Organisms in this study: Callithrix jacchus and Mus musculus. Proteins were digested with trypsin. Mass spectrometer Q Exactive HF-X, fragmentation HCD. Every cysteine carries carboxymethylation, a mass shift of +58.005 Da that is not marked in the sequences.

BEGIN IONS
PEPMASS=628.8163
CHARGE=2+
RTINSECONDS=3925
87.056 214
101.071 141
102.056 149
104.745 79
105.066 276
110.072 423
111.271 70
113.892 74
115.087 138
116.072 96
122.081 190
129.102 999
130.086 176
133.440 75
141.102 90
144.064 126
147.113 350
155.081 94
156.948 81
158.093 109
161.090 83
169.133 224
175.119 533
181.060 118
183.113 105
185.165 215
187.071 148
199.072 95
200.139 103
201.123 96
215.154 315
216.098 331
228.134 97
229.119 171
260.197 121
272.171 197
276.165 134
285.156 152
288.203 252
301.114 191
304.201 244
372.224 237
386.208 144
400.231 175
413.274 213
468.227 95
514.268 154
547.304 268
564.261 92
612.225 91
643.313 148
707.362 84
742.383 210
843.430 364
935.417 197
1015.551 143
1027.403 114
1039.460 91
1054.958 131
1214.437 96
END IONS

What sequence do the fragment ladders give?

From precursor m/z 628.8163 and charge 2+, the neutral mass comes to 1255.618 Da.

Series: y; read from: C-terminus; start: water plus a proton (19.018):
y1 175.119: +156.101 = R
y2 272.171: +97.052 = P
y3 400.231: +128.060 = Q
y4 514.268: +114.037 = N
y5 643.313: +129.045 = E
y6 742.383: +99.070 = V
y7 843.430: +101.047 = T
From the last y ion to the intact peptide (MH+): 413.20 = an unresolved gap

b series from the N-terminal end, starting value H+ (1.007):
b? 187.071: +186.064 = maybe W, or A + D, or E + G; order not shown
b? 301.114: +114.043 = N

The complement of y 843.430 lies 113.09 from b 301.114: L/I

Combined: [186.064 Da]NLTVENQPR. These steps give only the mass of each gap. L stands for leucine or isoleucine, which have the same mass.

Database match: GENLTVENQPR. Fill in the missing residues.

Gap 186.064 -> GE (186.064)
Its calculated mass is 1255.616 Da, and the precursor gives 1255.618.

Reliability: very strong
What each peak is: 87.056 N immonium; 101.071 Q immonium; 102.056 E immonium; 158.093 y1-17; 175.119 y1; 187.071 b2; 272.171 y2; 301.114 b3; 400.231 y3; 514.268 y4; 643.313 y5; 742.383 y6; 843.430 y7